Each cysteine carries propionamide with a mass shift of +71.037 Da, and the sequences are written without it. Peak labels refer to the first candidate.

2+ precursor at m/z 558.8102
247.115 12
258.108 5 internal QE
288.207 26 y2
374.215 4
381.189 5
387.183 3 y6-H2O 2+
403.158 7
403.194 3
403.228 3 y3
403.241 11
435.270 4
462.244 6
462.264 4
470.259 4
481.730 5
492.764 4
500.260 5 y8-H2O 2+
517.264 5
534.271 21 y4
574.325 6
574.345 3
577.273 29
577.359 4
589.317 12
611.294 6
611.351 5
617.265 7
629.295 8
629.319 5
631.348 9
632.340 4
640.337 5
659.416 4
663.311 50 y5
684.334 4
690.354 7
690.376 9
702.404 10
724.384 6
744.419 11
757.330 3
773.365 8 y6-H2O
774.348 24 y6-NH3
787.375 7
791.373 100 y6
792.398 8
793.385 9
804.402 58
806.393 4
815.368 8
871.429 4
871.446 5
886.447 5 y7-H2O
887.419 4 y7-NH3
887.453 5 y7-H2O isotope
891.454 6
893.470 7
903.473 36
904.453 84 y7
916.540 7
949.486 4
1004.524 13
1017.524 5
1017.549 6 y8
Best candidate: VLIQEMDLR, confident, 99%
Backbone bonds with an ion: 7 of 8
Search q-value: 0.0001
From protein: Intermembrane lipid transfer protein VPS13A (VPS13A, Q96RL7)
Location: 2706-2714
Precursor neutral mass: 1115.606 Da

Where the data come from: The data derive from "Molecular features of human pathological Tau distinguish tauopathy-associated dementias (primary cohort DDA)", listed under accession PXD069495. The biological source of the sample is Homo sapiens. The proteins underwent trypsin digestion. Acquired on timsTOF Pro.